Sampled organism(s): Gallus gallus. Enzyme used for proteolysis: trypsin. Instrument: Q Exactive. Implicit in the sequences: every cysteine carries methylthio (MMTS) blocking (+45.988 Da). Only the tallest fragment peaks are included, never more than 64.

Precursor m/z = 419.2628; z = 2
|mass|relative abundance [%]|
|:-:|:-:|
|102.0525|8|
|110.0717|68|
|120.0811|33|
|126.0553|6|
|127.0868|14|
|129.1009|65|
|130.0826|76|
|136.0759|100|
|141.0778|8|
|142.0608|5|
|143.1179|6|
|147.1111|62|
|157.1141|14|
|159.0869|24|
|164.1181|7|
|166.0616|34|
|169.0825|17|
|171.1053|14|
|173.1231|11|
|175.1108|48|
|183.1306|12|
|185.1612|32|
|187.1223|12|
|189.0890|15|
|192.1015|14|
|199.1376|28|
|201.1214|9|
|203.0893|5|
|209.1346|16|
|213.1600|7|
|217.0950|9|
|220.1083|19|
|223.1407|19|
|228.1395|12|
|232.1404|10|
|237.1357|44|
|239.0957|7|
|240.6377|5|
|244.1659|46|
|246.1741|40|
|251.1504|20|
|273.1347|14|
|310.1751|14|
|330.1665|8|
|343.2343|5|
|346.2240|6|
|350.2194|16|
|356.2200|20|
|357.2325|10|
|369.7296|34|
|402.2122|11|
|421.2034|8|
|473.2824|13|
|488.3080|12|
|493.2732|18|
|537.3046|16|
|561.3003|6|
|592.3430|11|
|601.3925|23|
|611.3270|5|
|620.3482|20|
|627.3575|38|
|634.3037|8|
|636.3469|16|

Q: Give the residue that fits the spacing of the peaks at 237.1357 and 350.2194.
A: The gap comes to 113.0837. The residue that fits is leucine or isoleucine (L/I), residue mass 113.0841.

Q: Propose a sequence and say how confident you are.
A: VHLLEVK 98%

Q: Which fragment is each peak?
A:
147.1111  y1
488.3080  y4
601.3925  y5
369.7296  y6^2+
237.1357  b2
350.2194  b3
592.3430  b5
129.1009  y1-H2O
356.2200  LLE internal
110.0717  Imm-H

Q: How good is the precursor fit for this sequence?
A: Referenced to the computed m/z of 419.2633, the error is -1.1 ppm.

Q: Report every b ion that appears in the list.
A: b2, b3 and b5.

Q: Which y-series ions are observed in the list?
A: y1, y4, y5 and y6.